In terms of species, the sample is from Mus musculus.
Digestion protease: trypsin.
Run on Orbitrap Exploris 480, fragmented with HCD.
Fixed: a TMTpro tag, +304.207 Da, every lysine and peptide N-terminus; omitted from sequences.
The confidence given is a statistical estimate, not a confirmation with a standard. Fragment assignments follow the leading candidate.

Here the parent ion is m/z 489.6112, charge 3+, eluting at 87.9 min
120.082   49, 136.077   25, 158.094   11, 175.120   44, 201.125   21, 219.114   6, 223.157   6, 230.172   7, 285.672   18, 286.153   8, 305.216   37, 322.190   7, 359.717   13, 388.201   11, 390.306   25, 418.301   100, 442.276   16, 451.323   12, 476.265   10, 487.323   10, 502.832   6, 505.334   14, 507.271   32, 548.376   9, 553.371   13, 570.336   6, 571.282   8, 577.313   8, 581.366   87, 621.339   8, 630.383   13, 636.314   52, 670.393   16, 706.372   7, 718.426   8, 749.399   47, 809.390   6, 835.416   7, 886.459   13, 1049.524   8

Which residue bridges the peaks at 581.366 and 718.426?
The interval measures 137.060 and matches histidine (H), residue mass 137.059.

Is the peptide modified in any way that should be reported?
No, nothing to report.

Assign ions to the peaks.
y1 +R at 175.120, y4 +GFQ at 507.271, y5 +E at 636.314, y6 +L at 749.399, y7 +H at 886.459, y8 +Y at 1049.524, b1 +L at 418.301, b2 +Y at 581.366, b3 +H at 718.426, b3 2+ at 359.717, y1-NH3 at 158.094, y2-NH3 at 286.153, a1 at 390.306, a2 at 553.371, imm(F) at 120.082, imm(Y) at 136.077, tag ion at 305.216

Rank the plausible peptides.
LYHLEGFQR
Conf.: very high, 99%
Other candidates: none close